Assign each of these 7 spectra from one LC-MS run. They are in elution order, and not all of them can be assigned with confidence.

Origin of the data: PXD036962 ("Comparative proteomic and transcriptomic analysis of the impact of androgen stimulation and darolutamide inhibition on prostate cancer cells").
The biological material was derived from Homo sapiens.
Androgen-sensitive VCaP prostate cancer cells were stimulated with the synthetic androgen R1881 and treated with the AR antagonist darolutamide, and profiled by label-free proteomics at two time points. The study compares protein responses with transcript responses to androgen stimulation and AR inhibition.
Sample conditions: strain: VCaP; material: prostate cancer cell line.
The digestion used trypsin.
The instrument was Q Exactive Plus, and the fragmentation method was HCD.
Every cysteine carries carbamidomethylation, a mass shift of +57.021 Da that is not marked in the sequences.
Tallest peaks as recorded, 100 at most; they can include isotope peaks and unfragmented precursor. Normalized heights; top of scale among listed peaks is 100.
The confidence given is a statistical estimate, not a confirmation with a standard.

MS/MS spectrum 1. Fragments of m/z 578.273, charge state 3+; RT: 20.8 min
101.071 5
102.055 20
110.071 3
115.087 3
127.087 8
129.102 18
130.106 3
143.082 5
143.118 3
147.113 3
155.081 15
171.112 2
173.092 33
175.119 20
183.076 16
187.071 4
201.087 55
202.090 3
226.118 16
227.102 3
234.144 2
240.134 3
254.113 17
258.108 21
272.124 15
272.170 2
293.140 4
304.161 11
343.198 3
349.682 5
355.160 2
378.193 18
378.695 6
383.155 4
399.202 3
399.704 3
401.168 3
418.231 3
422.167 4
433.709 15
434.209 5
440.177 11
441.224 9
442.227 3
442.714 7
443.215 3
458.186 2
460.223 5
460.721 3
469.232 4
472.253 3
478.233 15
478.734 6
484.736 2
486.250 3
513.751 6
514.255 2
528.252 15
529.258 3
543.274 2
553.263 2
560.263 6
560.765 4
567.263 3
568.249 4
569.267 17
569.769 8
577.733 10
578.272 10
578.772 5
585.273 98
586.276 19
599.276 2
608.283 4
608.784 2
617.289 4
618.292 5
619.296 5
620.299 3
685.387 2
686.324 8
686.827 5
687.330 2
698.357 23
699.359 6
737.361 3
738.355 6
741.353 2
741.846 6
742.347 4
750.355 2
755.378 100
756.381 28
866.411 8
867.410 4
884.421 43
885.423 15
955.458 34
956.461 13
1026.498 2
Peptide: SSEPVVTM(+15.99)SVEYQMK as its M+2 isotope
Estimated confidence: 45%
Next best: something else (confidence 55%)
Labelled peaks:
y1	147.113
y6^2	399.202
y7	884.421
y7^2	442.714
b4	401.168
y1-H2O	129.102
y7-H2O	866.411
y7-H2O^2	433.709
b4-H2O	383.155
Q immonium	101.071
E immonium	102.055
y1-H2O 13C	130.106
y6^2 13C	399.704
y7-H2O^2 13C	434.209
y7^2 13C	443.215
y7-H2O 13C	867.410
y7 13C	885.423

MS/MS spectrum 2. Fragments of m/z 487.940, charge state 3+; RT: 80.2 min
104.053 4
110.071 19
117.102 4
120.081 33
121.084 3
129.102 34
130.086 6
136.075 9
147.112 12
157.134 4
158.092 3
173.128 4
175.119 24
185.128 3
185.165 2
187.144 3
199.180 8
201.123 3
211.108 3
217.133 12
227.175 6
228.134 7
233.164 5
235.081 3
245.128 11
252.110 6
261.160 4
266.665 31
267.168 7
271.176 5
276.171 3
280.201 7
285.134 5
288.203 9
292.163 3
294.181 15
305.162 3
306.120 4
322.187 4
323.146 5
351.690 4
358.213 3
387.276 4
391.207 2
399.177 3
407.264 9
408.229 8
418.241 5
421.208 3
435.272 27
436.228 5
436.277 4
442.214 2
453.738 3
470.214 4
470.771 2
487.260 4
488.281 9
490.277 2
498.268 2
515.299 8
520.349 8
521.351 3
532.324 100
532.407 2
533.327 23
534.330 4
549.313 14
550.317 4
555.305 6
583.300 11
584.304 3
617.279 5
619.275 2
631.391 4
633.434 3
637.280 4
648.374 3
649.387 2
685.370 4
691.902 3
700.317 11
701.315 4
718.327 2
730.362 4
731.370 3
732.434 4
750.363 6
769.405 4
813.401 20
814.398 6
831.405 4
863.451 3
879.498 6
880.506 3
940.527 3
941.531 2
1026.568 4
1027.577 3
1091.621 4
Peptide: IANHFFTVPFLR
Estimated confidence: 99%
Next best: nothing close
Calculated monoisotopic mass: 1460.7929 Da
Specificity: one end was not made by the enzyme
Labelled peaks:
y1	175.119
y2	288.203
y3	435.272
y4	532.324
y4^2	266.665
y5	631.391
y6	732.434
y7	879.498
y8	1026.568
b2	185.128
b4	436.228
b5	583.300
b6	730.362
b7	831.405
y1-NH3	158.092
y3-NH3	418.241
y4-NH3	515.299
y6-NH3^2	358.213
b7-H2O	813.401
a2	157.134
a3	271.176
a5	555.305
int. TV-CO	173.128
int. TV	201.123
int. PF-CO	217.133
int. FL-CO	233.164
int. PF	245.128
int. NH	252.110
int. FL	261.160
int. HF	285.134
int. ANH	323.146
int. NHF	399.177
int. ANHF	470.214
H immonium	110.071
F immonium	120.081
F immonium 13C	121.084
y4^2 13C	267.168
y3 13C	436.277
y4 13C	533.327
y4 13C2	534.330
b5 13C	584.304
b6 13C	731.370
b7-H2O 13C	814.398
y7 13C	880.506
y8 13C	1027.577

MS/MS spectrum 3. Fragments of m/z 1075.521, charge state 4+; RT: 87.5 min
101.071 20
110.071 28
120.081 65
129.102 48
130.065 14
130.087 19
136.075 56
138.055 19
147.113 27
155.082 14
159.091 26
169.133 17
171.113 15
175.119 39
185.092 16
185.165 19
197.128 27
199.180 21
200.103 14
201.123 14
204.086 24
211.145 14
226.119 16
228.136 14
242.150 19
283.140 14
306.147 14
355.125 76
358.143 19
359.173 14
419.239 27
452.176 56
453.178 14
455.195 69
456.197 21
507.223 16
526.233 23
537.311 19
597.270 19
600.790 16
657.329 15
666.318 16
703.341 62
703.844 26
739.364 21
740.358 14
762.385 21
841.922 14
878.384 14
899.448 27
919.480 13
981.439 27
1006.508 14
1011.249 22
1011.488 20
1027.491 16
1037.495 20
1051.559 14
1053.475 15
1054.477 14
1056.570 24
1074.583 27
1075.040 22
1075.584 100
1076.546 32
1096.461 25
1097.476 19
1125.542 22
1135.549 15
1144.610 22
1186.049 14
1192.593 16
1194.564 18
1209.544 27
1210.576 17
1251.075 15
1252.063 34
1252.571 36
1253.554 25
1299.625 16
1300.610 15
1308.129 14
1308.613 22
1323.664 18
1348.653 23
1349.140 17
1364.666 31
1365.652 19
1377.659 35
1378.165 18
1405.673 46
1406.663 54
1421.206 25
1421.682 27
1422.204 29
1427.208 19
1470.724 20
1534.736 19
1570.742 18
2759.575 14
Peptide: VKPQQGTAVFWYNYLPDGQGWVGDVDDYSLHGGCLVTR as its M+1 isotope
Estimated confidence: 90%
Next best: nothing close
Calculated monoisotopic mass: 4297.0327 Da
Labelled peaks:
y1	175.119
y7	762.385
y8	899.448
y12	1377.659
y19^2	1053.475
y23^2	1252.063
y24^2	1308.613
b10	1056.570
b14^2	841.922
b20^2	1125.542
y24-H2O^2	1299.625
b2-NH3	211.145
Q immonium	101.071
H immonium	110.071
F immonium	120.081
Y immonium	136.075
W immonium	159.091
y23^2 13C	1252.571

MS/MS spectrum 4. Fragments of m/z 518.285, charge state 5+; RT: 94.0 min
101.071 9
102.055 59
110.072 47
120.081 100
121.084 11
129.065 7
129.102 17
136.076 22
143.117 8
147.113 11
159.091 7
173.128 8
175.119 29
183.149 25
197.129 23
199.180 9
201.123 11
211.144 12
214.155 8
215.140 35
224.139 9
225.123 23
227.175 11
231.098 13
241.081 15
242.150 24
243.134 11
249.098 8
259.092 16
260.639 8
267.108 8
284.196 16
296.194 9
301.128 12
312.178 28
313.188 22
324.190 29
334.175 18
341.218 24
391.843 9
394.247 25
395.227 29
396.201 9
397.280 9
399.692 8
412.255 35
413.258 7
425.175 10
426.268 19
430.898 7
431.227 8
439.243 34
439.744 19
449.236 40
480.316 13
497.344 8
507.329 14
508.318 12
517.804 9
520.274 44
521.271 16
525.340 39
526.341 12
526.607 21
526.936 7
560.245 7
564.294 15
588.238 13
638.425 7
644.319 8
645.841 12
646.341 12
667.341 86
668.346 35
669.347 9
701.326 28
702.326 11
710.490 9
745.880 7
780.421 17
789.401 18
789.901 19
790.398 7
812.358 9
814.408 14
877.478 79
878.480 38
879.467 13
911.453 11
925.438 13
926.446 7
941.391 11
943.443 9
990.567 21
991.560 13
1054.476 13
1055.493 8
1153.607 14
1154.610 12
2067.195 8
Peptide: QLVALLEELSAEHYLPIFAHHR as its M+1 isotope
Estimated confidence: 99%
Next best: nothing close
Calculated monoisotopic mass: 2585.3754 Da
Labelled peaks:
y1	175.119
y2	312.178
y3	449.236
y3^2	225.123
y4	520.274
y4^2	260.639
y5	667.341
y5^2	334.175
y6	780.421
y7	877.478
y7^2	439.243
y8	990.567
y9	1153.607
y10^2	645.841
y10^3	430.898
y12^2	745.880
y13^2	789.401
y13^3	526.607
y14^3	564.294
b2	242.150
b3	341.218
b4	412.255
b5	525.340
b6	638.425
y3-H2O	431.227
b2-H2O	224.139
b3-NH3	324.190
b4-H2O	394.247
b4-NH3	395.227
b5-H2O	507.329
b5-NH3	508.318
b8-NH3	879.467
a1	101.071
a2	214.155
a5	497.344
int. LS-CO	173.128
int. LP-CO	183.149
int. LL-CO	199.180
int. LS	201.123
int. LP	211.144
int. LE-CO	215.140
int. LL	227.175
int. EE-CO	231.098
int. EE-H2O	241.081
int. LE	243.134
int. EH-H2O	249.098
int. EE	259.092
int. EH	267.108
int. LVA	284.196
int. HY	301.128
int. LVAL	397.280
int. SAEH	425.175
E immonium	102.055
H immonium	110.072
F immonium	120.081
Y immonium	136.076
F immonium 13C	121.084
b4 13C	413.258
y7^2 13C	439.744
b5 13C	526.341
y10^2 13C	646.341
y5 13C	668.346
y5 13C2	669.347
y13^2 13C	789.901
y13^2 13C2	790.398
y7 13C	878.480
y9 13C	1154.610

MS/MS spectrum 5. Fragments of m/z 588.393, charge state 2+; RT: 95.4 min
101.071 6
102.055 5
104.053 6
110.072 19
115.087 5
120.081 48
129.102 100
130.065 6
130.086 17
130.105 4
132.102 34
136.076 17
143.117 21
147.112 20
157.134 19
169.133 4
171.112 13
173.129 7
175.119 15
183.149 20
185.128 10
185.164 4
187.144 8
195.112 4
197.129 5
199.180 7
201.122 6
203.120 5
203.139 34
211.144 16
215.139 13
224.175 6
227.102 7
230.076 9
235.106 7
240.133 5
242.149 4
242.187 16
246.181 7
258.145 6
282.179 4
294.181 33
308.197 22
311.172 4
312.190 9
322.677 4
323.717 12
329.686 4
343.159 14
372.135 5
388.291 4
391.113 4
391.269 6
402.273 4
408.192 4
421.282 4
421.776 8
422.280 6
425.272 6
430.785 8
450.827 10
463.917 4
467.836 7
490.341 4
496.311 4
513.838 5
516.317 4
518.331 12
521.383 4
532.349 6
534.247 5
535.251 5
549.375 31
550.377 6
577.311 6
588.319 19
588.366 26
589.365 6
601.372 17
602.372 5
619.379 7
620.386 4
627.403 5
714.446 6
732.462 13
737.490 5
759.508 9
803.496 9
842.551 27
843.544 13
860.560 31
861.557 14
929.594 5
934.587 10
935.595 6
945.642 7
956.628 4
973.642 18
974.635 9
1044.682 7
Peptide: KLPPLPLTLAL
Estimated confidence: 99%
Next best: nothing close
Calculated monoisotopic mass: 1174.7689 Da
Specificity: one end was not made by the enzyme
Labelled peaks:
y1	132.102
y2	203.139
y6	627.403
y9	934.587
b2	242.187
b5	549.375
b6^2	323.717
b7	759.508
b8	860.560
b8^2	430.785
b9	973.642
b10	1044.682
y2-H2O	185.128
b2-H2O	224.175
b5-NH3	532.349
b8-H2O	842.551
b8-H2O^2	421.776
b10-H2O^2	513.838
a5	521.383
a9	945.642
int. PLT-H2O	294.181
int. LPP	308.197
int. PLT	312.190
int. LPPL	421.282
int. LPLT	425.272
int. PLTLA	496.311
int. PPLPL	518.331
int. PPLPLT	619.379
b8-H2O^2 13C	422.280
b5 13C	550.377
int. PPLPLT 13C	620.386
b8 13C	861.557
y9 13C	935.595

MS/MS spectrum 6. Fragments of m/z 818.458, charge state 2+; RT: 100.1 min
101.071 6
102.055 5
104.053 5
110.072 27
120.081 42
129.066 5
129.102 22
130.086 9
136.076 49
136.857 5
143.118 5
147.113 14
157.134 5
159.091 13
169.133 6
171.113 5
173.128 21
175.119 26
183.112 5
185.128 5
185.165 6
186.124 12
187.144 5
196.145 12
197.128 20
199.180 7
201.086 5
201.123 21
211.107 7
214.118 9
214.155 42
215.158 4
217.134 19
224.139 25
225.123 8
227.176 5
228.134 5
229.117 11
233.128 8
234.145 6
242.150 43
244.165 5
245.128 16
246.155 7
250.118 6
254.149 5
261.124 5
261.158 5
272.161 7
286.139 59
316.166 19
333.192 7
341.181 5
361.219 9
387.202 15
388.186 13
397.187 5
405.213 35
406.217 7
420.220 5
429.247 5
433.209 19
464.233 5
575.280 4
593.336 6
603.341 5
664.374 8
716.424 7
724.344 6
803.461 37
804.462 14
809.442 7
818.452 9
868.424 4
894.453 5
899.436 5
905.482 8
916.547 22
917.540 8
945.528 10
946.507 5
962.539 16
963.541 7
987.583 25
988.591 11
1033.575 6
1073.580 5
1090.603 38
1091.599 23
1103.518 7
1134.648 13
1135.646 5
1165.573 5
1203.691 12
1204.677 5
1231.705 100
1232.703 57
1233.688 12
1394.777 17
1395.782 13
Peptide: QLYPFAISLIESVR
Estimated confidence: 99%
Next best: nothing close
Calculated monoisotopic mass: 1634.9032 Da
Specificity: one end was not made by the enzyme
Labelled peaks:
y1	175.119
y3	361.219
y5	603.341
y6	716.424
y7	803.461
y8	916.547
y9	987.583
y10	1134.648
y11	1231.705
y12	1394.777
b2	242.150
b3	405.213
b9	1033.575
b2-H2O	224.139
b2-NH3	225.123
b3-H2O	387.202
b3-NH3	388.186
a1	101.071
a2	214.155
precursor^2	818.452
int. AI-CO	157.134
int. IS-CO	173.128
int. IS-H2O	183.112
int. AI	185.128
int. LI-CO	199.180
int. IS	201.123
int. PF-CO	217.134
int. LI	227.176
int. YP-CO	233.128
int. PF	245.128
int. AIS-H2O	254.149
int. YP	261.124
int. AIS	272.161
int. PFA	316.166
int. PFAI	429.247
E immonium	102.055
F immonium	120.081
Y immonium	136.076
a2 13C	215.158
b3 13C	406.217
y7 13C	804.462
y9 13C	988.591
y10 13C	1135.646
y11 13C	1232.703
y12 13C	1395.782

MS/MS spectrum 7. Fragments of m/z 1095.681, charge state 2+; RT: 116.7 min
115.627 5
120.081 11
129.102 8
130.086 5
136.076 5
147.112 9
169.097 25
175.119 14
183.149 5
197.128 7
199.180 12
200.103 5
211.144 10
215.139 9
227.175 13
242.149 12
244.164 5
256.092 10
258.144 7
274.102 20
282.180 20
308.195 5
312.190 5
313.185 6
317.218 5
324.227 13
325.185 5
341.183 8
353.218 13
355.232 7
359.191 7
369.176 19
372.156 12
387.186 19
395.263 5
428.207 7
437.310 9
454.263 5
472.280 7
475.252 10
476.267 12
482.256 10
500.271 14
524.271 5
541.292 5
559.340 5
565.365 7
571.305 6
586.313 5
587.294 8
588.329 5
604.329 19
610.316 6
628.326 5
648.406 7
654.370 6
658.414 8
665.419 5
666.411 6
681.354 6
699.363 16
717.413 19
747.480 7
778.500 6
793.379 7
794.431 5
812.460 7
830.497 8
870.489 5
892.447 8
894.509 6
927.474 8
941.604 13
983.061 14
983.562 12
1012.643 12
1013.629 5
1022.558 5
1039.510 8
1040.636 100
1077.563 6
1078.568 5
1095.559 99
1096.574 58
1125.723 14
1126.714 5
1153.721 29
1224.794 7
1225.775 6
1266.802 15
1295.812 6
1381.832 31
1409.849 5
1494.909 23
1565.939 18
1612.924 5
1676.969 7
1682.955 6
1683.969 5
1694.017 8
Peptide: IIPAIATTNAVIAGLIVLEGLK
Estimated confidence: 90%
Next best: nothing close
Calculated monoisotopic mass: 2189.3399 Da
Specificity: one end was not made by the enzyme
Labelled peaks:
y1	147.112
y3	317.218
y5	559.340
y6	658.414
y9	941.604
y10	1012.643
y11	1125.723
y12	1224.794
y13	1295.812
y13^2	648.406
y14	1409.849
b2	227.175
b3	324.227
b4	395.263
y1-H2O	129.102
y1-NH3	130.086
a2	199.180